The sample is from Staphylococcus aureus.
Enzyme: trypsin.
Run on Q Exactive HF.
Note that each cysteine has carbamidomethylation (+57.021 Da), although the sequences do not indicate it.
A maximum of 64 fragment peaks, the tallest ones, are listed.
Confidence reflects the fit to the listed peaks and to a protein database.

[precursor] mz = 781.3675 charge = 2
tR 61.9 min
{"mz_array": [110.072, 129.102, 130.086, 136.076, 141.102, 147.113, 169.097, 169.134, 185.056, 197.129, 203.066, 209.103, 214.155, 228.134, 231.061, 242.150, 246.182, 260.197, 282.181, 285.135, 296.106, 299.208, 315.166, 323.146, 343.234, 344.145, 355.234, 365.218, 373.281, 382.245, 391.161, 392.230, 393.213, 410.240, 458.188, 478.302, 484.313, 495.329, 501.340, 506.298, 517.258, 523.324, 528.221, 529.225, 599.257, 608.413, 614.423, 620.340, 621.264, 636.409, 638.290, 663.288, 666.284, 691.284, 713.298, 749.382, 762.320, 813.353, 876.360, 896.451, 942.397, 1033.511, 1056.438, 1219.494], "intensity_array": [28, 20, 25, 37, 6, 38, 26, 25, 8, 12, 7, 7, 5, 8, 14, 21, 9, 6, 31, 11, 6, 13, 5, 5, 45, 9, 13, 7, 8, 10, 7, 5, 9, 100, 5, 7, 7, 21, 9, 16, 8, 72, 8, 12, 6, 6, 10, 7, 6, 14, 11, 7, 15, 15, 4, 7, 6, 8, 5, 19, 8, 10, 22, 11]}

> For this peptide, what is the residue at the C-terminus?
Lysine (K)

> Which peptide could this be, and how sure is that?
DDINAHFENYPVK
Est. probability: 99%

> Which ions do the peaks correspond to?
imm(H) at 110.072, y1-H2O+ at 129.102, y1-NH3+ at 130.086, imm(Y) at 136.076, y1+ at 147.113, a2+ at 203.066, b2+ at 231.061, y2+ at 246.182, int. NAH at 323.146, y3+ at 343.234, b3+ at 344.145, int. FEN at 391.161, b4+ at 458.188, y4+ at 506.298, y8++ at 517.258, int. HFEN at 528.221, b5+ at 529.225, y5+ at 620.340, a6+ at 638.290, b6+ at 666.284, y6+ at 749.382, b7+ at 813.353, y7+ at 896.451, b8+ at 942.397, y8+ at 1033.511, b9+ at 1056.438, b10+ at 1219.494

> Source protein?
Peptidase T (pepT, P65805), residues 300 to 312.

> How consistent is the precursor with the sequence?
Referenced to the computed m/z of 781.3677, the error is -0.3 ppm.

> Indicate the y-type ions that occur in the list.
y1, y2, y3, y4, y5, y6, y7 and y8.